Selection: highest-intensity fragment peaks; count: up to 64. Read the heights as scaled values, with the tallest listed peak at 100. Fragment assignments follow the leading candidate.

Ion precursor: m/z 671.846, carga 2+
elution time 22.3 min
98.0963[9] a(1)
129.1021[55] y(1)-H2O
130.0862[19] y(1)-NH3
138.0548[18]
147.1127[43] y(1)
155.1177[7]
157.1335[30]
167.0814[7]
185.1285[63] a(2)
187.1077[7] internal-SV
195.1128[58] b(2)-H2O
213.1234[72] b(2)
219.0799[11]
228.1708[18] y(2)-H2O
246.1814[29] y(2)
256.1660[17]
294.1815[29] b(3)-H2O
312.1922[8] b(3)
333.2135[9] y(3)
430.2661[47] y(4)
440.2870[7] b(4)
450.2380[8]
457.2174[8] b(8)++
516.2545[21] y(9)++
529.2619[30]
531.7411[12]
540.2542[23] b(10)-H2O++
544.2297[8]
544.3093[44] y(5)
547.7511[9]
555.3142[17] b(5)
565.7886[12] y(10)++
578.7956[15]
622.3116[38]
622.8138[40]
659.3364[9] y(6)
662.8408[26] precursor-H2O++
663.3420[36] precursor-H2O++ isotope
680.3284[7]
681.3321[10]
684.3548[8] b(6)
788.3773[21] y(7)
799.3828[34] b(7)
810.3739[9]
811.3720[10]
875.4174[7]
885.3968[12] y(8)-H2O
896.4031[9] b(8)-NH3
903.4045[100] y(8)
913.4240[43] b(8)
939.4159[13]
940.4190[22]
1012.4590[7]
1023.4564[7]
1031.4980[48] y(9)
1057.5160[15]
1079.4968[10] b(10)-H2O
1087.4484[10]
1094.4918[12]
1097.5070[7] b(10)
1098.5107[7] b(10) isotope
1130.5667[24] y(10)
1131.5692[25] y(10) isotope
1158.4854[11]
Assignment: [Delta:H(2)C(2)]-VSVKDEDNPSVK, probability 45%; or anything else, probability 55%
Observed mass: 1341.677 Da

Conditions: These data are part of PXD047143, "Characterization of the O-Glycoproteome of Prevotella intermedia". Organism of origin: Prevotella intermedia ATCC 25611 = DSM 20706. Experimental condition: strain: ATCC 25611. Enzyme used for proteolysis: trypsin. MS instrument: Orbitrap Fusion Lumos.